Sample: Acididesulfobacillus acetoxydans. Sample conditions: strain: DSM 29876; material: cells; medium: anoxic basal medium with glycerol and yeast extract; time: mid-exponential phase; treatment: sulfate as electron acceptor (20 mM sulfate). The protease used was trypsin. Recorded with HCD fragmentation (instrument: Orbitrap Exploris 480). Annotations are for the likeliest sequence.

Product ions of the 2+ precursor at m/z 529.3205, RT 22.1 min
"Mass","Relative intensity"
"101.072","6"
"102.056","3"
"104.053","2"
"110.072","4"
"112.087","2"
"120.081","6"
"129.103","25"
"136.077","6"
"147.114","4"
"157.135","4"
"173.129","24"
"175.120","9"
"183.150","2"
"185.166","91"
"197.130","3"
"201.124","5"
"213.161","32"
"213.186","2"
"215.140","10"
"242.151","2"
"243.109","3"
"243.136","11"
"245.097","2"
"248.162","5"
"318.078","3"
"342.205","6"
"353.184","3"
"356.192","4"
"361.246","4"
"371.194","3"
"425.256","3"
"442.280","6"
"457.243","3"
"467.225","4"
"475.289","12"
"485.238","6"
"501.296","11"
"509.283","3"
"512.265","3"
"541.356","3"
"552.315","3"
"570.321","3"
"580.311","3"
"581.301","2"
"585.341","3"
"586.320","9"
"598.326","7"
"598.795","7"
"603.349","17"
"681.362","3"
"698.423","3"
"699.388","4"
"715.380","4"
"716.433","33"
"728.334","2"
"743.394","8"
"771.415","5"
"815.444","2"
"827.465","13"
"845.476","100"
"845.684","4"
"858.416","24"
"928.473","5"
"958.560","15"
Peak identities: 845.476 = y7 | 185.166 = a2 | 716.433 = y6 | 213.161 = b2 | 129.103 = y1-H2O | 603.349 = y5 | 958.560 = y8 | 827.465 = y7-H2O | 475.289 = y4 | 243.136 = IE internal | 215.140 = LT internal | 586.320 = y5-NH3 | 485.238 = EIQN internal | 101.072 = Imm-Q | 342.205 = b3 | 248.162 = y2 | 361.246 = y3 | 147.114 = y1 | 356.192 = IQN internal | 102.056 = Imm-E | 197.130 = LT-H2O internal | 698.423 = y6-H2O | 585.341 = y5-H2O | 353.184 = EIQ-H2O internal | 243.109 = QN internal | 371.194 = EIQ internal | 457.243 = QNLT internal | 242.151 = IQ internal
Hits:
* VIEIQNLTK - very high
Mods: none | Molecular formula: C47H84N12O15 | Calculated mass: 1056.6179 Da | Precursor mass error: +8.1 ppm | Intensity explained: 69% | Bond coverage: 8 of 8 | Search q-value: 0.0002 | Residues the ladder does not order: none